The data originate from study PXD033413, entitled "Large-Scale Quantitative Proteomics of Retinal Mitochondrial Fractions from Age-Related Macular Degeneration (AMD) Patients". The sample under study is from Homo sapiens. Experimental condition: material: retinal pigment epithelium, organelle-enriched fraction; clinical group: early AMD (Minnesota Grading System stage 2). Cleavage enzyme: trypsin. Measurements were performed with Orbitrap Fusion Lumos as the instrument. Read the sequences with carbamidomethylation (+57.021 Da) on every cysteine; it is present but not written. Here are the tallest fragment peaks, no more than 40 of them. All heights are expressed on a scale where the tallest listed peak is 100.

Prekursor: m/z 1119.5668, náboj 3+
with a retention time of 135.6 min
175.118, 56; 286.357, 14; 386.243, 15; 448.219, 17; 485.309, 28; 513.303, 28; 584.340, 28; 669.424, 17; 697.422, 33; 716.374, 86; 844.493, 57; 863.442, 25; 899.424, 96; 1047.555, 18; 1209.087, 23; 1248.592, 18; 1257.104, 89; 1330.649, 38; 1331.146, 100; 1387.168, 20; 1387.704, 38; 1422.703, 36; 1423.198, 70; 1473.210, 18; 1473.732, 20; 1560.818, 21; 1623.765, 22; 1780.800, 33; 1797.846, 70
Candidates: {"KGDLVAIFPPVLHGDPEIFEAPEEFRYDR": 0.60}
Precursor neutral mass: 3355.679 Da
Annotation:
m/z 175.118: y1
m/z 485.309: a5
m/z 513.303: b5
m/z 584.340: b6
m/z 669.424: a7
m/z 697.422: b7
m/z 844.493: b8
m/z 899.424: y14++
m/z 1248.592: y21-NH3++
m/z 1257.104: y21++
m/z 1330.649: y22++
m/z 1331.146: y22++ M+1
m/z 1422.703: y24++
m/z 1423.198: y24++ M+1
m/z 1780.800: y14-NH3
m/z 1797.846: y14